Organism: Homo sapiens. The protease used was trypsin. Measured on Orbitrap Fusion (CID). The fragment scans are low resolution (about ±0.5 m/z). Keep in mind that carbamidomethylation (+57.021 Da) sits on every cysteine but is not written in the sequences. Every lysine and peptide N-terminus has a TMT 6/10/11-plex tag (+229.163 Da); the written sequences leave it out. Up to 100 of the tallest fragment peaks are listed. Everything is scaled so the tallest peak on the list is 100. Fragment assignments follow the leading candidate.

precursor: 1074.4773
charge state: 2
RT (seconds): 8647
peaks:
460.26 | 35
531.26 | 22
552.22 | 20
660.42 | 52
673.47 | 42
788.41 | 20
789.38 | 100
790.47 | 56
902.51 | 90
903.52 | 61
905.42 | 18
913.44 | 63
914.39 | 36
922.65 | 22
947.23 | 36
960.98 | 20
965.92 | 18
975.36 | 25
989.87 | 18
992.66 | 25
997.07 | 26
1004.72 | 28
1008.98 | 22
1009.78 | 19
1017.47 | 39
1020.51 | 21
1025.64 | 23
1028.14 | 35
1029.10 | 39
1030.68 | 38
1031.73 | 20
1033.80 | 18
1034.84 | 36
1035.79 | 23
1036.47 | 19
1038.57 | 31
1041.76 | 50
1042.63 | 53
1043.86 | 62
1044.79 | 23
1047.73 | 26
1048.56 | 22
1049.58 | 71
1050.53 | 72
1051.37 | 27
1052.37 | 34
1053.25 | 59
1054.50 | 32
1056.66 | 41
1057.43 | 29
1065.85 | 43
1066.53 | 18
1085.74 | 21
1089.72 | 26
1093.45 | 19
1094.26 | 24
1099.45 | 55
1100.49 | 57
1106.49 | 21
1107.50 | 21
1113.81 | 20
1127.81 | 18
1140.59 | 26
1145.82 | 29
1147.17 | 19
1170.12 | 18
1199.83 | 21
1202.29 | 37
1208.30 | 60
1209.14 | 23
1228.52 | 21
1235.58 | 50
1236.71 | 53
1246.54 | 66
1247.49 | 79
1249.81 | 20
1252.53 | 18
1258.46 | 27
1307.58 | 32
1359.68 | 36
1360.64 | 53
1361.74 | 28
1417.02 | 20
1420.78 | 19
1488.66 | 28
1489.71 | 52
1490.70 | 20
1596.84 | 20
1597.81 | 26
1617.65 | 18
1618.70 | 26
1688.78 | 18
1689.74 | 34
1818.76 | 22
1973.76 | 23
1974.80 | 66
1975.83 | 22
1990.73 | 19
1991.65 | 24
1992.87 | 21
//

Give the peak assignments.
789.38 (b5+); 902.51 (b6+); 1049.58 (b7+); 1246.54 (y10+); 913.44 (y7+); 903.52 (b6+ isotope); 790.47 (b5+ isotope); 1099.45 (y9+); 1042.63 (y8+); 660.42 (b4+); 1235.58 (b9+); 1065.85 (p-H2O++); 914.39 (y7+ isotope); 1359.68 (y11+); 460.26 (b2+); 1488.66 (y12+); 1973.76 (b15+); 531.26 (b3+); 1228.52 (y10-H2O+); 1106.49 (b8+); 552.22 (y4+); 1596.84 (b12+); 1688.78 (y14+); 1617.65 (y13+)

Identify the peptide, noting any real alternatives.
TEAEELFGETMEMMDR
Match confidence: confident, 99%

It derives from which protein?
Laminin subunit beta-3 (LAMB3, Q13751), residues 1110 to 1125.

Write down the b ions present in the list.
b2, b3, b4, b5, b6, b7, b8, b9, b12 and b15.

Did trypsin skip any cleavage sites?
Zero missed sites.